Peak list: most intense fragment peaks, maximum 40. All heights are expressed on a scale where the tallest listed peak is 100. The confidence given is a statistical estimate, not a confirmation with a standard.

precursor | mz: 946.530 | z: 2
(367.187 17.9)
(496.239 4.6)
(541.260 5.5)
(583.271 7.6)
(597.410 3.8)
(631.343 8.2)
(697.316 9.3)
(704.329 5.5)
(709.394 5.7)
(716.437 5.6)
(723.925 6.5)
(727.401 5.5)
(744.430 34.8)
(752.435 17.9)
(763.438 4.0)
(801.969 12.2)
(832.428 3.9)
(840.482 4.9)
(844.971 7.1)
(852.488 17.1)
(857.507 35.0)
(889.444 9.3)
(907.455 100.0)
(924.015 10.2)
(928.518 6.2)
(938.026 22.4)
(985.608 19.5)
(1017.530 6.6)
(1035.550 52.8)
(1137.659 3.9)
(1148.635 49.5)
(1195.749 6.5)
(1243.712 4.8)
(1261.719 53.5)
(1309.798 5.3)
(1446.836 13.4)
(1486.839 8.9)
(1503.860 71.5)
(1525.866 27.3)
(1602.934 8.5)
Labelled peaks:
496.239  y4
583.271  y5
697.316  y6
907.455  y8
1035.550  y9
1148.635  y10
1261.719  y11
1446.836  y12
723.925  y12^2+
1503.860  y13
752.435  y13^2+
1602.934  y14
801.969  y14^2+
852.488  y15^2+
631.343  b6
744.430  b7
857.507  b8
985.608  b9
1195.749  b11
1309.798  b12
1525.866  b14
763.438  b14^2+
844.971  b15^2+
889.444  y8-H2O
1017.530  y9-H2O
1243.712  y11-H2O
1486.839  y13-NH3
727.401  b7-NH3
840.482  b8-NH3
716.437  a7
938.026  p-NH3^2+
541.260  int. PLNSE
704.329  int. PLNSEY
Peptide: STTVGK(cam)LLKPLNSEYGK
Chance of being right: 90%
Other possibilities: none found
PTMs: carbamidomethylation on K6
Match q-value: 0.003
From protein: Photosystem II reaction center protein H (psbH, P56780)
Location: 16-32
Species: Arabidopsis thaliana
Measured neutral mass: 1891.045 Da
Order not fixed by the main ion series: S1-T2, P10-L11, G16-K17

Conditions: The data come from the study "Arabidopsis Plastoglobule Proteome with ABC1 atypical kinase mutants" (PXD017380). Sample from Arabidopsis thaliana. Recorded for this sample: strain: Col-0; time: 2.5 weeks growth; medium: soil, 16 hour photoperiod. Digestion was done with trypsin. Data were collected on Q Exactive.